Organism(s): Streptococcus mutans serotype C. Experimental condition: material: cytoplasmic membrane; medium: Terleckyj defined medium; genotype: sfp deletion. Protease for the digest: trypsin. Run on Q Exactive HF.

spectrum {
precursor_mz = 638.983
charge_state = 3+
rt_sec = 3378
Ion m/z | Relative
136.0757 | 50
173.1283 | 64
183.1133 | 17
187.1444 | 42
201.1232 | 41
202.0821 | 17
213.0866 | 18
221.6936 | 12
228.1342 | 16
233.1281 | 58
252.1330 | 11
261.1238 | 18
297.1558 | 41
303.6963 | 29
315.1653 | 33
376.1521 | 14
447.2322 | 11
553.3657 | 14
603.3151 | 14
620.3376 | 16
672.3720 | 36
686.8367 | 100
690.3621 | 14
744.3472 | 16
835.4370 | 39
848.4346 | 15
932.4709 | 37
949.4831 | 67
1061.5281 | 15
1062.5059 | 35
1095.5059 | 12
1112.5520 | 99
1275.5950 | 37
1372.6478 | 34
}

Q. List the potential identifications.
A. GGISIDPYYNYGRPNTK (almost certain)

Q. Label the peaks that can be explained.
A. 686.8367 is y11++, 1112.5520 is y9, 949.4831 is y8, 173.1283 is int. IS-CO, 233.1281 is int. PY-CO, 136.0757 is Y immonium, 201.1232 is int. IS, 297.1558 is b4-H2O, 835.4370 is y7, 932.4709 is y8-NH3, 1275.5950 is y10, 672.3720 is y6, 1062.5059 is b10-H2O, 1372.6478 is y11, 315.1653 is b4, 213.0866 is int. DP, 261.1238 is int. PY, 183.1133 is int. IS-H2O, 228.1342 is b3, 744.3472 is y12++, 376.1521 is int. DPY, 1095.5059 is y9-NH3

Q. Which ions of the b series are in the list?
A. b3 and b4.

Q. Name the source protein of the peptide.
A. NADPH-dependent 7-cyano-7-deazaguanine reductase (queF, Q8DUL0), residues 124 to 140.

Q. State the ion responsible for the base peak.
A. The annotation at m/z 686.8367 is y11++, which stands for the last 11 residues (PYYNYGRPNTK), charge 2+.

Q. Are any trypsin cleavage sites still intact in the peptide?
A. None were missed.